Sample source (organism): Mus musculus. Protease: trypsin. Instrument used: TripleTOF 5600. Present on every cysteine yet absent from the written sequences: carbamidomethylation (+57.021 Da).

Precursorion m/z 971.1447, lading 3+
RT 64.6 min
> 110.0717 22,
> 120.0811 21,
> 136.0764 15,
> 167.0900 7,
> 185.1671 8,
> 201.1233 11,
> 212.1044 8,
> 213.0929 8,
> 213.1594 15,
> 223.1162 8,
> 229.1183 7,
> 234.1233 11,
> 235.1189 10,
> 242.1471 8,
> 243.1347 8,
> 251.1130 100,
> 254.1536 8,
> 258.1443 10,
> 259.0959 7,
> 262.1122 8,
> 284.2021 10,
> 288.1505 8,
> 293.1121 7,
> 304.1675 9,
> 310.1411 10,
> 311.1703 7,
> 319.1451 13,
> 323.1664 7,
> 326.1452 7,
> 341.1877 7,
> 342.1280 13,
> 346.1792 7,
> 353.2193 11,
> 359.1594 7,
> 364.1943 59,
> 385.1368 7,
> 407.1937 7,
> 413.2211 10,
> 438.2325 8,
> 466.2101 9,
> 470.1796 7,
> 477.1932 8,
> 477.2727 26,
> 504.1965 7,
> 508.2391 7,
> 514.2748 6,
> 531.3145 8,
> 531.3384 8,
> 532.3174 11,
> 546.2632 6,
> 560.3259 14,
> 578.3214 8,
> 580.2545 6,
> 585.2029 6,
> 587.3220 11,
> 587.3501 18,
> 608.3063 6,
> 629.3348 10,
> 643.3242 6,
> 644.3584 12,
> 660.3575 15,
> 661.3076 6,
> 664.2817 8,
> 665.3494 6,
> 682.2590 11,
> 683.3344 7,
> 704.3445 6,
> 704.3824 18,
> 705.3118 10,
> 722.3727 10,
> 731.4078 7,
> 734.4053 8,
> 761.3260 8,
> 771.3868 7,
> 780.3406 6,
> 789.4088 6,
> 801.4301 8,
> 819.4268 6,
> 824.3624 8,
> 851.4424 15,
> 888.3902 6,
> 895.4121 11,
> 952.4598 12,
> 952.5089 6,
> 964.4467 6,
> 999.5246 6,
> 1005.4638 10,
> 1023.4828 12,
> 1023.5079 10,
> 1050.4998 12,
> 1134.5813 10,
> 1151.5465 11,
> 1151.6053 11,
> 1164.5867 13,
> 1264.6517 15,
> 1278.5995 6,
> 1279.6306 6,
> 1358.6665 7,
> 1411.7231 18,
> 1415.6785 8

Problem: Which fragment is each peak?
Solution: 531.31 y4, 660.36 y5, 789.41 y6, 952.46 y7, 1023.51 y8, 1151.55 y9, 1264.65 y10, 1411.72 y11, 251.11 b2, 364.19 b3, 477.27 b4, 578.32 b5, 665.35 b6, 722.37 b7, 819.43 b8, 824.36 b15(2+), 258.14 y2-H2O, 643.32 y5-NH3, 771.39 y6-H2O, 346.18 b3-H2O, 560.33 b5-H2O, 704.38 b7-H2O, 801.43 b8-H2O, 223.12 a2, 470.18 internal PDEQ, 585.20 internal PDEQD, 664.28 internal PPPDEQ, 682.26 internal PPDEQD, 110.07 H immonium, 120.08 F immonium, 136.08 Y immonium

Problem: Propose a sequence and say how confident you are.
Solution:
1. [+42.0106]-AHLLTSGPPPDEQDFIQAYEEVREK - 99%

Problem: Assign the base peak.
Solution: At m/z 251.1130: b2, corresponding to the first 2 residues (AH), charge 1+.

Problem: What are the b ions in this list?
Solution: b2, b3, b4, b5, b6, b7, b8 and b15.

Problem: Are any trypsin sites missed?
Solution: The chain stayed uncut after R23, which makes 1.